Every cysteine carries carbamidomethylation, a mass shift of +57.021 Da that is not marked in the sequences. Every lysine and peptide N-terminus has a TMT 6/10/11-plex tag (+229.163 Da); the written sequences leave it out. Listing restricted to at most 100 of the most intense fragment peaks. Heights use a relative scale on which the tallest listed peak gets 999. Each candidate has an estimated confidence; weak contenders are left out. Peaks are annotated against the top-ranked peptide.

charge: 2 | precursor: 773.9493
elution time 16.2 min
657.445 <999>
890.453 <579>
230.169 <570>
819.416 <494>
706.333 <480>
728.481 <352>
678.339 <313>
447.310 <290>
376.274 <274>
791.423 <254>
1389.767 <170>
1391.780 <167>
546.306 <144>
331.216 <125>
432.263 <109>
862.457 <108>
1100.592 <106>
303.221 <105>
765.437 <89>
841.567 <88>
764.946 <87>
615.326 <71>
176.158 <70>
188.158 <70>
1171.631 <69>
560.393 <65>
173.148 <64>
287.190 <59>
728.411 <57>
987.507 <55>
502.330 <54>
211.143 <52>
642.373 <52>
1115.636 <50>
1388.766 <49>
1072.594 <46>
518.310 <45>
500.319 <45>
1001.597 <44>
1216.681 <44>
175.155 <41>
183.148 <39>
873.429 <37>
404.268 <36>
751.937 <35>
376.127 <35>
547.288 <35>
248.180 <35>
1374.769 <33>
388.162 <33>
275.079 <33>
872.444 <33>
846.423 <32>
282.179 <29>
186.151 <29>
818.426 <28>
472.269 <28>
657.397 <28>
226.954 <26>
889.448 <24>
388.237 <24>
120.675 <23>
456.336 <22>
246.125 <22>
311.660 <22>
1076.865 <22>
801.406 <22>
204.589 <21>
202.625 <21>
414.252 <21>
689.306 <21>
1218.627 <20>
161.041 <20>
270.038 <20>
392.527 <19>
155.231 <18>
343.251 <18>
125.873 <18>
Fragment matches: 183.15 int PL-CO | 211.14 int PL | 230.17 cleaved tag | 275.08 int NC | 282.18 int LAP | 303.22 a1 | 331.22 b1 | 376.13 int TNC | 376.27 y1 | 388.16 int NCL | 404.27 a2 | 414.25 b2-H2O | 432.26 b2 | 447.31 y2 | 518.31 a3 | 546.31 b3 | 560.39 y3 | 657.45 y4 | 678.34 a4 | 689.31 b4-NH3 | 706.33 b4 | 728.48 y5 | 764.95 precursor-H2O^2 | 765.44 precursor-NH3^2 | 791.42 a5 | 801.41 b5-H2O | 819.42 b5 | 841.57 y6 | 862.46 a6 | 872.44 b6-H2O | 873.43 b6-NH3 | 890.45 b6 | 987.51 b7 | 1001.60 y7 | 1072.59 a8 | 1100.59 b8 | 1115.64 y8 | 1171.63 b9 | 1216.68 y9
Suggested sequence: TTNCLAPLAK, 0.99
PTMs: only the fixed ones; Molecular formula: C62[13C]8H121N15[15N]2O19S; Calculated mass: 1545.8954 Da; Bonds covered: 9 of 9; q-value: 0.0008; Neutral mass: 1545.884 Da

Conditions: The protease here was trypsin. The spectra were recorded with HCD fragmentation.